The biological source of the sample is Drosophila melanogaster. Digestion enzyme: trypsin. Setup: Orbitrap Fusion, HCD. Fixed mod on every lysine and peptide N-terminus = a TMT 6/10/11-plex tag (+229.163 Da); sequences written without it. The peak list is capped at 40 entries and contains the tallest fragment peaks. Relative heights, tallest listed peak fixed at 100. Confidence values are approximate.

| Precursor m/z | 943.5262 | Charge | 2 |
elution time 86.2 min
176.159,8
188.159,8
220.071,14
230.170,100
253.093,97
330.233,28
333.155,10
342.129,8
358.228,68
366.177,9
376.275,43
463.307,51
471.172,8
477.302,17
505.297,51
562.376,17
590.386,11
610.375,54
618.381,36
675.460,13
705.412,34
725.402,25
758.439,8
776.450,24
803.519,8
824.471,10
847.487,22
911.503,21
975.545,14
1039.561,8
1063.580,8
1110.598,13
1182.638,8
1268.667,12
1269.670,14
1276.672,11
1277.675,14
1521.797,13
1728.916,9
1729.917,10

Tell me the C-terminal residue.
Lysine, written K.

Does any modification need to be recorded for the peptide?
No, there is none to report.

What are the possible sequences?
QFLSAAQSVDFSK 99%

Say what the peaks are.
230.170 (tag ion) | 330.233 (a(1)) | 358.228 (b(1)) | 376.275 (y(1)) | 463.307 (y(2)) | 477.302 (a(2)) | 505.297 (b(2)) | 590.386 (a(3)) | 610.375 (y(3)) | 618.381 (b(3)) | 705.412 (b(4)) | 725.402 (y(4)) | 758.439 (b(5)-H2O) | 776.450 (b(5)) | 824.471 (y(5)) | 847.487 (b(6)) | 911.503 (y(6)) | 975.545 (b(7)) | 1039.561 (y(7)) | 1110.598 (y(8)) | 1268.667 (y(10)) | 1269.670 (y(10) 13C) | 1276.672 (b(10)) | 1277.675 (b(10) 13C)